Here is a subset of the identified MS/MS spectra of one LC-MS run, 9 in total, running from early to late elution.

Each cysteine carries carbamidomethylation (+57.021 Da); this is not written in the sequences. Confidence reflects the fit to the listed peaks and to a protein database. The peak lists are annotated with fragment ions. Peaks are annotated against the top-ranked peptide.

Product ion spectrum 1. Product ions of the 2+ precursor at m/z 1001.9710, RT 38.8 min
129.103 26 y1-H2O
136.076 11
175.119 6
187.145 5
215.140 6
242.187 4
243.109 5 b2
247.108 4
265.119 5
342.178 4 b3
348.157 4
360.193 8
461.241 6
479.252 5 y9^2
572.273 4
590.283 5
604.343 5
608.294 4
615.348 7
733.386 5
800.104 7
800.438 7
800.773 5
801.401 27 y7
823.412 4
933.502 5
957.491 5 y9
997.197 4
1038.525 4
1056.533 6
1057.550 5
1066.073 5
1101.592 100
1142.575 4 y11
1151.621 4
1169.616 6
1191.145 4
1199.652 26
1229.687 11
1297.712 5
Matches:
#1 QNVSATMENAGVPAEDIEK | probable
Matched intensity: 21%; Measured neutral mass: 2001.927 Da

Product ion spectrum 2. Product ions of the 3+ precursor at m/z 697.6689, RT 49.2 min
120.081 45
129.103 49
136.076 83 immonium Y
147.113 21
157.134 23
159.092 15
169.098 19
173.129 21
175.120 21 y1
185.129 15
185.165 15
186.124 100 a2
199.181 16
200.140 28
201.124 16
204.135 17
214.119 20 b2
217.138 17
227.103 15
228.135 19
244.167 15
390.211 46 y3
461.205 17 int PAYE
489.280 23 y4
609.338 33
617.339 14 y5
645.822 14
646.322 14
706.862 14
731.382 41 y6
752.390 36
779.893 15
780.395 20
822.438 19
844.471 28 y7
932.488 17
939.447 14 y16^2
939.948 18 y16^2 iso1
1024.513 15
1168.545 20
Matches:
#1 NVPAYEMANEQLNQVSQR | probable
Matched intensity: 42%; Measured neutral mass: 2089.985 Da

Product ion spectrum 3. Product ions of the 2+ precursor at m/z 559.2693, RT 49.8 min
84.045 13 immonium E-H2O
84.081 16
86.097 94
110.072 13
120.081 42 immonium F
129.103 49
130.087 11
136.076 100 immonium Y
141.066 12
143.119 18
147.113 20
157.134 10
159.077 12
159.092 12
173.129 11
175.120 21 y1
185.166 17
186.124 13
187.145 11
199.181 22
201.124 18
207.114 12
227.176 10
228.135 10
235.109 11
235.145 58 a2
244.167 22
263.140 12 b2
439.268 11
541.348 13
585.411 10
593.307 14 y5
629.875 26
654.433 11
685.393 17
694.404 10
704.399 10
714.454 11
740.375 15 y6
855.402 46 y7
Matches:
#1 YVDFFAEAR | confident
Matched intensity: 37%; Measured neutral mass: 1116.524 Da

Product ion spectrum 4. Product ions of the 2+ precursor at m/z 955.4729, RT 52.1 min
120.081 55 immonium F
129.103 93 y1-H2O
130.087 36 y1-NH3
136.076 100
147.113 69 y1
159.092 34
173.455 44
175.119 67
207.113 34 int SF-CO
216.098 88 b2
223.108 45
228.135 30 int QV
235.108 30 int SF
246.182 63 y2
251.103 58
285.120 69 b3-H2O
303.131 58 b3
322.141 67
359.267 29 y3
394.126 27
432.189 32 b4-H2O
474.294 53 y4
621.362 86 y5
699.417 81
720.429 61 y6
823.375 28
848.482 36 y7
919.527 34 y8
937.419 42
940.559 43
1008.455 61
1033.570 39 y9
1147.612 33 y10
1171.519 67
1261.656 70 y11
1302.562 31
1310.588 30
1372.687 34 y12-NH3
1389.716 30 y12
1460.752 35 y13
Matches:
#1 TNSFAQNNNAQVFDIVK | confident
Matched intensity: 59%; Measured neutral mass: 1908.931 Da

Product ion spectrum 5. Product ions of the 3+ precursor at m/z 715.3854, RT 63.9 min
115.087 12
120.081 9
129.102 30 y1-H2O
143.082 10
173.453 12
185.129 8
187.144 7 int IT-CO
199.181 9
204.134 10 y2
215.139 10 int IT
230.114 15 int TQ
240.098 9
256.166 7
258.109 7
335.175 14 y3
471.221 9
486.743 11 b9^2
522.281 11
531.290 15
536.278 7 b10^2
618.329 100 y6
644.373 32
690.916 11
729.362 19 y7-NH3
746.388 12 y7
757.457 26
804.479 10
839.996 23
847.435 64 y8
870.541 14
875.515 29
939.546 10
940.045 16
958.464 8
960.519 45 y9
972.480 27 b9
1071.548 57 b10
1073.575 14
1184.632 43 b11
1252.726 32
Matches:
#1 IKGGWTDVDVIITQPSVMGK | probable
Matched intensity: 58%; Measured neutral mass: 2143.134 Da

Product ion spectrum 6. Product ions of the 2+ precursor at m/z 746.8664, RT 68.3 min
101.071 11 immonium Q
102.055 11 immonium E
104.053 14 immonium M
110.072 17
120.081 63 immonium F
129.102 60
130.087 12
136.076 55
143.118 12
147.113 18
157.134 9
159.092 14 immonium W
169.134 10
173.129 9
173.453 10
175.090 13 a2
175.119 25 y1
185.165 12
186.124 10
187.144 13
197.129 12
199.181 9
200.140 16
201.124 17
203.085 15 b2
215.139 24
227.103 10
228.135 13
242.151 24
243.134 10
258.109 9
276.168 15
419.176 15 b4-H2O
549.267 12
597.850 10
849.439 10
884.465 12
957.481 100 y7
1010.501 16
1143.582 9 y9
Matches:
#1 MAFSVPEWEQLR | probable
Matched intensity: 38%; Measured neutral mass: 1491.718 Da

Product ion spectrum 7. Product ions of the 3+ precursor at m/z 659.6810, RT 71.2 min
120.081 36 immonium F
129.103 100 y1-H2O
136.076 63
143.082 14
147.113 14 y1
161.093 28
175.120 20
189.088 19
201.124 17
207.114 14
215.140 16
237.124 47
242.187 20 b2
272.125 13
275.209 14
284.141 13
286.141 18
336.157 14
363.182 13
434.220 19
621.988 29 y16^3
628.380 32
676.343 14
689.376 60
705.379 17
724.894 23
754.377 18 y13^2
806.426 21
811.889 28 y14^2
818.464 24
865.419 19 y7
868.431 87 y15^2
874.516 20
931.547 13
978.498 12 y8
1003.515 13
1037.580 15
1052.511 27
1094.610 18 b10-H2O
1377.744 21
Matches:
#1 IKLDSIEEAIDDFRQGK | probable
Matched intensity: 37%; Measured neutral mass: 1976.021 Da

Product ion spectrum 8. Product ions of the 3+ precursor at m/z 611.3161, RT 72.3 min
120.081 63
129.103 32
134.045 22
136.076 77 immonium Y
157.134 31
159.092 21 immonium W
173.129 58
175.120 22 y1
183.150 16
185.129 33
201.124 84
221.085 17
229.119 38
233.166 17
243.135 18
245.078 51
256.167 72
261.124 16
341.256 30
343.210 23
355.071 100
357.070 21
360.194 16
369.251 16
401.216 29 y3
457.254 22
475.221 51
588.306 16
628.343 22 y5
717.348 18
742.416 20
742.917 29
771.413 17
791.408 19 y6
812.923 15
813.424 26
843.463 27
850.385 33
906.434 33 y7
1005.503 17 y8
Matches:
#1 WQLGTIQVDYNLPER | probable
Matched intensity: 19%; Measured neutral mass: 1830.926 Da

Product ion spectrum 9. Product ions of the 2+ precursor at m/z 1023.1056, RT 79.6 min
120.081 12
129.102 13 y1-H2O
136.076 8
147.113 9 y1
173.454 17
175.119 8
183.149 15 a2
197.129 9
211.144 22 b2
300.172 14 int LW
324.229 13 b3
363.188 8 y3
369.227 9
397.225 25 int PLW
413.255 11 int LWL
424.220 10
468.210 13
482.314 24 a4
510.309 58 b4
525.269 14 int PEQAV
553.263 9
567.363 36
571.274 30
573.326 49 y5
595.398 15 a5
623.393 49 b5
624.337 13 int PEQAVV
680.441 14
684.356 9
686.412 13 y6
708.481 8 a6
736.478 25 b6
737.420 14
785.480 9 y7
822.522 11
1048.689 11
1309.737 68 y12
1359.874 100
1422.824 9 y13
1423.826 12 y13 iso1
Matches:
#1 LPLWLIPEQAVVLPISEK | confident
Matched intensity: 61%; Measured neutral mass: 2044.197 Da
Probable second peptide in the scan: AIEEAGIPTIIIAALPPVVR (2+, m/z 1022.11): y1 175.12, y5 567.36, b6 571.27, b7 684.36, y8 822.52, y10 1048.69, y13 1359.87

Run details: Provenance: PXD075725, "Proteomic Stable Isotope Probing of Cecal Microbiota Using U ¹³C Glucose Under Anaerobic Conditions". Proteomic stable isotope probing was used to identify active members of mouse cecal microbiota that assimilate carbon from glucose. Cecal microbiota were incubated anaerobically in deoxygenated M9 medium with 100% U-13C glucose, and proteins were analysed by metaproteomics to measure 13C incorporation. The sample: organism: mouse cecal microbiota; treatment: 100% U-13C glucose labelling; medium: deoxygenated M9 medium with 0.3 g/L sodium thioglycolate; setting: anaerobic incubation. Digestion protease: trypsin. Mass spectrometer: Orbitrap Fusion Lumos. Fragmentation method: HCD.